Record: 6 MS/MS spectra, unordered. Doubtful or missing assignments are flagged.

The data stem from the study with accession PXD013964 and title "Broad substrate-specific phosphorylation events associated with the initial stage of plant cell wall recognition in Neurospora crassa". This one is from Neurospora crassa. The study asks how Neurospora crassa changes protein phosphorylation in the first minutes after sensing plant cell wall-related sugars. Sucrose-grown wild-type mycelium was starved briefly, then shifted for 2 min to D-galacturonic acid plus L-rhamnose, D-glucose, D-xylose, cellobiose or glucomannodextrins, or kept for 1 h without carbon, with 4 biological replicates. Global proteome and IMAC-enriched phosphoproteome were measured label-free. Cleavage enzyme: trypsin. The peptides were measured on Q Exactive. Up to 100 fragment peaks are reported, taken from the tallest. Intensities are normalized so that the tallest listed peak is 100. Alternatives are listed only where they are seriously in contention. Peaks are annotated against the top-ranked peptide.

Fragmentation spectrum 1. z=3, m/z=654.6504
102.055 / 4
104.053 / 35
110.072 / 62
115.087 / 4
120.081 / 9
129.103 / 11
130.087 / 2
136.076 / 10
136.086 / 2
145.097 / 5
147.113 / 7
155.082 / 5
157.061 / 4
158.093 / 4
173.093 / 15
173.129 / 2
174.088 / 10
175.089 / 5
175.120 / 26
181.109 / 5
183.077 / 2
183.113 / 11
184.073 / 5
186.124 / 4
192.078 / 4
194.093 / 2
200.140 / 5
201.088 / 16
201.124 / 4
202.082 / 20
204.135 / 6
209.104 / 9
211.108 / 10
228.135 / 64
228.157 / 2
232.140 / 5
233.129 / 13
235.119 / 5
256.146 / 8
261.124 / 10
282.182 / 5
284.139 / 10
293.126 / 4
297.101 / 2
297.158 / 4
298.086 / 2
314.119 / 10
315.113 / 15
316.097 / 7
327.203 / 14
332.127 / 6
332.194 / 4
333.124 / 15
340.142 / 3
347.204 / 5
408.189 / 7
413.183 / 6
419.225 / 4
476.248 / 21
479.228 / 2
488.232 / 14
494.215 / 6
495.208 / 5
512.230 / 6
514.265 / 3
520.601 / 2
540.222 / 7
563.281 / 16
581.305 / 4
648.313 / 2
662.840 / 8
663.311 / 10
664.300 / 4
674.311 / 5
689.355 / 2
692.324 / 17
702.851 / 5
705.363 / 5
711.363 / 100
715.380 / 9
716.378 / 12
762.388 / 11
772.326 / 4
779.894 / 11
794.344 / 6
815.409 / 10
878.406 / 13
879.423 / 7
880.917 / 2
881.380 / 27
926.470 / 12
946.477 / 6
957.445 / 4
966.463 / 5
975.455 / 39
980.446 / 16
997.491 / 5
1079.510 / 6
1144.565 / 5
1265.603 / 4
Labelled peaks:
711.363,y12^2+
110.072,imm H
104.053,imm M
175.120,y1
476.248,y4
201.088,b2
173.093,a2
926.470,y8-17
779.894,y13^2+
136.076,imm Y
815.409,y14^2+
314.119,b3-18
120.081,imm F
662.840,y11^2+
408.189,int PYF
540.222,b5
512.230,a5
332.127,b3
702.851,y12-17^2+
1144.565,y10-17
997.491,y9-17
347.204,y3
581.305,y10^2+
102.055,a1
158.093,y1-17
340.142,int MAH
479.228,int PYFA
880.917,y15^2+
648.313,parent-18^3+
183.077,b2-18
Likeliest peptide: EAMAHPYFAPVRDEATR selected as M+1
Confidence: 0.99
Close rivals: nothing close
Explained intensity: 41%

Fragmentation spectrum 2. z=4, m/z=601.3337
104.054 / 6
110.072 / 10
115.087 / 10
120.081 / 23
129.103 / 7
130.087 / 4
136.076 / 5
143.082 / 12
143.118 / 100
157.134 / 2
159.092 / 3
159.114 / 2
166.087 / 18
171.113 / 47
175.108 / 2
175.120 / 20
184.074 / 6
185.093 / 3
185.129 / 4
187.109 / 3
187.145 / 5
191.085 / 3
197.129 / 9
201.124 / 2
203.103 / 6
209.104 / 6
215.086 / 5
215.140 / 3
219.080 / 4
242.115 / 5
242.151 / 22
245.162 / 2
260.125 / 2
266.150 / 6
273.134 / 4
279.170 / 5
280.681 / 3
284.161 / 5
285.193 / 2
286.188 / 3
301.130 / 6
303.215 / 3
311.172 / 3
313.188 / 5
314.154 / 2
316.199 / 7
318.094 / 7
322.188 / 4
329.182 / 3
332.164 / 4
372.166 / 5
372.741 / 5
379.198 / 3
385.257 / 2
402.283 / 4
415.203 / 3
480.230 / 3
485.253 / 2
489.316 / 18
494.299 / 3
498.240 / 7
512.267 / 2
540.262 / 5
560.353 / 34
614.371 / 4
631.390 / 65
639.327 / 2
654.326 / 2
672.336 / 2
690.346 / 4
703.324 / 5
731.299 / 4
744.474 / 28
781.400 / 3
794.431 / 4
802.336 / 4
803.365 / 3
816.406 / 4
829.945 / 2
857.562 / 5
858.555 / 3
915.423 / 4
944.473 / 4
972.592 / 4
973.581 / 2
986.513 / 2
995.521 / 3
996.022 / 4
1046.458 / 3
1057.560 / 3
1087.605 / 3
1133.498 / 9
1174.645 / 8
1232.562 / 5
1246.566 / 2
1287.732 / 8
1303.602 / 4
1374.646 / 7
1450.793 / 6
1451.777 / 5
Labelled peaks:
143.118,a2
631.390,y6
171.113,b2
560.353,y5
744.474,y7
242.151,b3
175.120,y1
489.316,y4
143.082,int AA
115.087,int AA-28
110.072,imm H
1287.732,y12
1174.645,y11
318.094,int SDD
316.199,y6^2+
104.054,imm M
1450.793,y13
301.130,int HY
209.104,int AH
857.562,y8
372.741,y7^2+
372.166,int AHY
313.188,b4
136.076,imm Y
219.080,int SM
332.164,int SML
972.592,y9
185.129,int LA
996.022,y18^2+ isotope
322.188,int LAH
794.431,y14^2+
402.283,y3
273.134,int HY-28
280.681,y5^2+
286.188,y2-17
187.109,int VS
303.215,y2
329.182,int AAVS
995.521,y18^2+
191.085,int SM-28
1087.605,y10
485.253,int LAHY
385.257,y3-17
159.114,int VS-28
314.154,int SML-18
157.134,int LA-28
245.162,y4^2+
201.124,int LS
829.945,y15^2+
285.193,a4
Likeliest peptide: AVAAVSMLAHYLSDDLLAASVKR selected as M+1
Confidence: 0.99
Close rivals: nothing close
Explained intensity: 69%

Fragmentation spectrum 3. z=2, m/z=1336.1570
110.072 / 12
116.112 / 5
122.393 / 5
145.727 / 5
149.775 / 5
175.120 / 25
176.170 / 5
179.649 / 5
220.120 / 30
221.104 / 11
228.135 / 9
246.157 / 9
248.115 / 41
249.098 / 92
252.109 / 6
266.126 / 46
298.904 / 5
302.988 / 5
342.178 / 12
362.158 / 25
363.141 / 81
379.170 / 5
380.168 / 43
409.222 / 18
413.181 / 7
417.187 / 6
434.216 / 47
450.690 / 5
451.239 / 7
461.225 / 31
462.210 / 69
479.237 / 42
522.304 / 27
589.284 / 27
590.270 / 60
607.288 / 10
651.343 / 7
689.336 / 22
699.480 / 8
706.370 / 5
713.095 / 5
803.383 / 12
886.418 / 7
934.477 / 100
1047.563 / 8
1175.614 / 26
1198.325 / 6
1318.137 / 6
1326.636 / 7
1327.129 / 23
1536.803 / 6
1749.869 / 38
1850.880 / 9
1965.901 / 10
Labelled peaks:
934.477,y7
249.098,b2-17
363.141,b3-17
462.210,b4-17
590.270,b5-17
266.126,b2
380.168,b3
479.237,b4
248.115,b2-18
1749.869,y15
461.225,b4-18
589.284,b5-18
522.304,y4
1175.614,y10
362.158,b3-18
175.120,y1
1327.129,parent-17^2+
689.336,b6-17
409.222,y3
342.178,int NVQ
803.383,b7-17
110.072,imm H
607.288,b5
246.157,y2
1850.880,y16
228.135,int VQ
1047.563,y8
651.343,y5
451.239,a4
413.181,int PWE
1326.636,parent-18^2+
252.109,int HN
706.370,b6
Likeliest peptide: QHNVQVNTPFSNEGALPWELYAR selected as M+1
Confidence: 0.60
Close rivals: QHNVQVN[Deamidated]TPFSNEGALPWELYAR [0.35]

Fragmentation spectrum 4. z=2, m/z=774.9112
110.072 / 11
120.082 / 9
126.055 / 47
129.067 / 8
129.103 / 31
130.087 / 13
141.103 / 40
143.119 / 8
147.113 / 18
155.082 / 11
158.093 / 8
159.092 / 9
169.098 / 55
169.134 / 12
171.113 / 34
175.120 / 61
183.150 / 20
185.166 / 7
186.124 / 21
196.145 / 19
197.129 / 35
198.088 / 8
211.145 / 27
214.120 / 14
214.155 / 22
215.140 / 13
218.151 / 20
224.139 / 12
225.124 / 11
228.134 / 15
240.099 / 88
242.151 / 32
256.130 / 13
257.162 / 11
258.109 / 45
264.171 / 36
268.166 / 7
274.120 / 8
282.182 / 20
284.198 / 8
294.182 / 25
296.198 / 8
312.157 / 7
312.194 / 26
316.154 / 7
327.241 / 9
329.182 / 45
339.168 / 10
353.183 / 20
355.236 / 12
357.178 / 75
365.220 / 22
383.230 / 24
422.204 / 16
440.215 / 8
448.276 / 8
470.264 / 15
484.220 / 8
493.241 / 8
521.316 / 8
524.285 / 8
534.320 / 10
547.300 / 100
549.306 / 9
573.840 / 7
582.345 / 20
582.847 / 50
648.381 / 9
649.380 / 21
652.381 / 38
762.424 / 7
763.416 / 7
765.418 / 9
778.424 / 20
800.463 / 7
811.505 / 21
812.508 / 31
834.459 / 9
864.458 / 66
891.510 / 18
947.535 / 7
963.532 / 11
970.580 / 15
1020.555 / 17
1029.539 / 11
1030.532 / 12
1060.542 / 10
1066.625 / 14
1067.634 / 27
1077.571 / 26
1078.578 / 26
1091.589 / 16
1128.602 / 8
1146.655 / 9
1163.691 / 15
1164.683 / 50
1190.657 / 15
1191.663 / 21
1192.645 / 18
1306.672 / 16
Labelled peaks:
175.120,y1
242.151,b2
214.155,a2
649.380,y5
778.424,y6
1192.645,y10
891.510,y7
1020.555,y8
1306.672,y11
1091.589,y9
224.139,b2-18
225.124,b2-17
339.168,b3-17
120.082,imm F
765.418,parent-18^2+
521.316,y4
158.093,y1-17
440.215,b4-17
Likeliest peptide: QLNTAELEQAFKR selected as M+1
Confidence: 0.95
Close rivals: nothing close
Explained intensity: 15%

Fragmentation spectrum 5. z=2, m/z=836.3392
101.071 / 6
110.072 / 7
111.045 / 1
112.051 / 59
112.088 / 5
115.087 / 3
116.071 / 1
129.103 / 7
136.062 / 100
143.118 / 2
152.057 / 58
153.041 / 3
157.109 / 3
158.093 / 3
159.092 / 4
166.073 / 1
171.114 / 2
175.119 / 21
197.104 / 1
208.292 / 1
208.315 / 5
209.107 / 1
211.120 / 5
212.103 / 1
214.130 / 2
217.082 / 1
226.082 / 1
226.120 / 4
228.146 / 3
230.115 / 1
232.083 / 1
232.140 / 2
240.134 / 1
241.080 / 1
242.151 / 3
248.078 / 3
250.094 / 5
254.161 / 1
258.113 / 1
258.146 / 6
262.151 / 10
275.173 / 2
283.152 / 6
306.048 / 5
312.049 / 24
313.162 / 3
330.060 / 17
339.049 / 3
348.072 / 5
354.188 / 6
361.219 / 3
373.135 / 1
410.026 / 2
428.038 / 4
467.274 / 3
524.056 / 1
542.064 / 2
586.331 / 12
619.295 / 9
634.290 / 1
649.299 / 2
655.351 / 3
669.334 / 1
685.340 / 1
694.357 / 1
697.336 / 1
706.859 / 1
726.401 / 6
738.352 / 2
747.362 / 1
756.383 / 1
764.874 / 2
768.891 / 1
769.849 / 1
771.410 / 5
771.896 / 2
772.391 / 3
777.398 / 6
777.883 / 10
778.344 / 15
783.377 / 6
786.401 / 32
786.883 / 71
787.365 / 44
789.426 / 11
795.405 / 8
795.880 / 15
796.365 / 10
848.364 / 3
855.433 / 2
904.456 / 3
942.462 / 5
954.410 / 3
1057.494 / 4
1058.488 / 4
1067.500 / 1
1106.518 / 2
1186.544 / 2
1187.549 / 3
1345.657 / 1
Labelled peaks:
175.119,y1
619.295,y5
354.188,b4-98
283.152,b3-98
112.088,imm R-17
159.092,imm W
158.093,y1-17
954.410,b11-98
848.364,y8
157.109,y1-18
214.130,b2
232.140,y2
197.104,b2-17
Likeliest peptide: RGS[Phospho]AAGNEGGDNSWGR selected as M+1
Confidence: 0.85
Close rivals: nothing close
Explained intensity: 9%

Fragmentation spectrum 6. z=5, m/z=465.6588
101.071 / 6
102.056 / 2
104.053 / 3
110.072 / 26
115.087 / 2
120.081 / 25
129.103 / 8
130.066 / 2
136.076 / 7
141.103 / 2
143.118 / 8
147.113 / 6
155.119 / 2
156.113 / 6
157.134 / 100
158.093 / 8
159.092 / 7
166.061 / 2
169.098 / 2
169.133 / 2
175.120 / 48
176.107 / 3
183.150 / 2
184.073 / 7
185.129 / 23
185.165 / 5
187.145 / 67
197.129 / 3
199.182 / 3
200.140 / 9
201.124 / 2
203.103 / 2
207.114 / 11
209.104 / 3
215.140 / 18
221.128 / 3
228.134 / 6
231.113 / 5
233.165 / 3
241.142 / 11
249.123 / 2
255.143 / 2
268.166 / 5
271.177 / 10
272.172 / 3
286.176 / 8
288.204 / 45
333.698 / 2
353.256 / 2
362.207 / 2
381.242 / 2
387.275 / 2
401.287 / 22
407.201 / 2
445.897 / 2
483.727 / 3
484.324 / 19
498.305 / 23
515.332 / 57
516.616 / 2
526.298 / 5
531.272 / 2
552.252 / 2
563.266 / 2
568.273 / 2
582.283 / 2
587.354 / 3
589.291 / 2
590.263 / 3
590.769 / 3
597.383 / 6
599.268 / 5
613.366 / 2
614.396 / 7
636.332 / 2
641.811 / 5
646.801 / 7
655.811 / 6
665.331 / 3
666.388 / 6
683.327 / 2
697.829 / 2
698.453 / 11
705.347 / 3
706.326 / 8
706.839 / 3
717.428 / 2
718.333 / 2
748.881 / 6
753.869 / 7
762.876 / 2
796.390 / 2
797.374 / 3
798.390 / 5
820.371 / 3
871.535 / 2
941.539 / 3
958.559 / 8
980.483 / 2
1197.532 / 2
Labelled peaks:
157.134,a2
187.145,int IT-28
515.332,y4
175.120,y1
288.204,y2
110.072,imm H
120.081,imm F
185.129,b2
498.305,y4-17
401.287,y3
215.140,int IT
271.177,y2-17
200.140,int KA
286.176,b3
958.559,y9
158.093,y1-17
614.396,y5
597.383,y5-17
228.134,int NI
268.166,b3-18
231.113,int FT-18
798.390,b15^2+
197.129,int IT-18
221.128,int FT-28
209.104,int AH
941.539,y9-17
102.056,imm E
362.207,int TLF
871.535,y8
201.124,int SL
249.123,int FT
Likeliest peptide: AITLFTEHDKAHSGSLVNILR selected as M+2
Confidence: 0.99
Close rivals: nothing close
Explained intensity: 67%